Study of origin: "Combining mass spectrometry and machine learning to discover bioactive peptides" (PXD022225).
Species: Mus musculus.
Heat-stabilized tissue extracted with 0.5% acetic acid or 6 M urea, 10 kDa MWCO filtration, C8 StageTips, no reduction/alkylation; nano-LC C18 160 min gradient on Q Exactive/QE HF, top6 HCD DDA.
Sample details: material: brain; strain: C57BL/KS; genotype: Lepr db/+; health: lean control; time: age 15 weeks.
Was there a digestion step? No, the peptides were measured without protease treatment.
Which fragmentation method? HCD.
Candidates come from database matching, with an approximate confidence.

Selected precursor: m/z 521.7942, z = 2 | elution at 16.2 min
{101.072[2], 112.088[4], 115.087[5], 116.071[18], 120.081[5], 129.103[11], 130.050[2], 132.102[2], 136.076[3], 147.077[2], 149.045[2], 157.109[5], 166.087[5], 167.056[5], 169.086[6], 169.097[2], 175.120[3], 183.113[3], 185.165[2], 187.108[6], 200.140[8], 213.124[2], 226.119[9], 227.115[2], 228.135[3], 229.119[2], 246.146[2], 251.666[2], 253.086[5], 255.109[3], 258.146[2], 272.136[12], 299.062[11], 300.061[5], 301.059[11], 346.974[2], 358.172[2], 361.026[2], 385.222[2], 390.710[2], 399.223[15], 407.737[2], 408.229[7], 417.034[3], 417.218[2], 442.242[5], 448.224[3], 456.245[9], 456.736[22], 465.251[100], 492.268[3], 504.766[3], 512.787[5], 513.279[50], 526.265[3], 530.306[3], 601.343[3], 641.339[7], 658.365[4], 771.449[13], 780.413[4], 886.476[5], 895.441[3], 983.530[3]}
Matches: {"RDGLAQRNL": "high, 99%"}
PTMs: none
Theoretical neutral mass: 1041.5679 Da
Error: +5.7 ppm
Matched intensity: 34%
Protein match: Brevican core protein (Bcan, Q61361)
Position in protein: 821-829
Neutral mass: 1041.574 Da
Order not shown by the fragments: G3-L4
Assignments:
* 513.279 = b5
* 399.223 = b7²⁺
* 771.449 = y7
* 272.136 = b2
* 456.245 = b8²⁺
* 641.339 = b6
* 886.476 = y8
* 442.242 = b4
* 512.787 = parent-H2O²⁺
* 780.413 = b7-NH3
* 112.088 = immonium R-NH3
* 255.109 = b2-NH3
* 530.306 = y4
* 601.343 = y5
* 228.135 = y2-H2O
* 390.710 = b7-NH3²⁺
* 101.072 = immonium Q
* 229.119 = y2-NH3
* 132.102 = y1
* 385.222 = y3-NH3
* 246.146 = y2